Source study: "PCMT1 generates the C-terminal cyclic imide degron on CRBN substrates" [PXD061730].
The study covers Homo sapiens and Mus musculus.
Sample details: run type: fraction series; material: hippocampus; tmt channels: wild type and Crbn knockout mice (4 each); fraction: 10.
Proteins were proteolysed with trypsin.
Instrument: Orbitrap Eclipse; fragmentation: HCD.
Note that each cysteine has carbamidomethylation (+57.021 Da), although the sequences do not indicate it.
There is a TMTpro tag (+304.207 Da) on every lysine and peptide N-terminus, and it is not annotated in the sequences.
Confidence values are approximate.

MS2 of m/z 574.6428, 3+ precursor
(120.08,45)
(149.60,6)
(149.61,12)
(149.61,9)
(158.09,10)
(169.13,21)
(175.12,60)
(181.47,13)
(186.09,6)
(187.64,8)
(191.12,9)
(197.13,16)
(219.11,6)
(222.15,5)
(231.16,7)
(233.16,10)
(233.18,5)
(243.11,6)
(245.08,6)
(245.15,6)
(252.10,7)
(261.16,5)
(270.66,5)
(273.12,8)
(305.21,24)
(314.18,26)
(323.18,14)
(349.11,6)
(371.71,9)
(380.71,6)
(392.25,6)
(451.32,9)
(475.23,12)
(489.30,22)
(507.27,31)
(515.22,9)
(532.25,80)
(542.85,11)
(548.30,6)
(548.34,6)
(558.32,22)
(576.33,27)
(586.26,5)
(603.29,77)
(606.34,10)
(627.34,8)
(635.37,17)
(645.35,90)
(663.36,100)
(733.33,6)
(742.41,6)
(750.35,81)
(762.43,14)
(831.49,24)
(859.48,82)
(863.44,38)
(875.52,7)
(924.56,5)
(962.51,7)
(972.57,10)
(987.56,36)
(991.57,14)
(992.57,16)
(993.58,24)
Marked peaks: 663.36 is b4; 645.35 is b4-H2O; 859.48 is b6; 750.35 is y7; 532.25 is y5; 603.29 is y6; 175.12 is y1; 120.08 is imm F; 863.44 is y8; 576.33 is b3; 305.21 is whole tag; 831.49 is a6; 489.30 is b2; 558.32 is b3-H2O; 169.13 is internal-PV-CO; 635.37 is a4; 197.13 is internal-PV; 475.23 is y4; 233.16 is internal-IF-CO; 158.09 is y1-NH3; 972.57 is b7; 191.12 is internal-FA-CO; 515.22 is y5-NH3; 273.12 is y2-NH3; 962.51 is y9; 548.34 is a3; 219.11 is internal-FA; 243.11 is internal-GGQ; 186.09 is internal-GQ; 733.33 is y7-NH3; 742.41 is b5-H2O; 586.26 is y6-NH3; 261.16 is internal-IF
Match: PSSSPVIFAGGQDR 99%
Formula: C69[13C]7H121N19[15N]2O24 | Monoisotopic mass: 1720.9069 Da | Intensity explained: 73% | Neutral mass: 1720.907 Da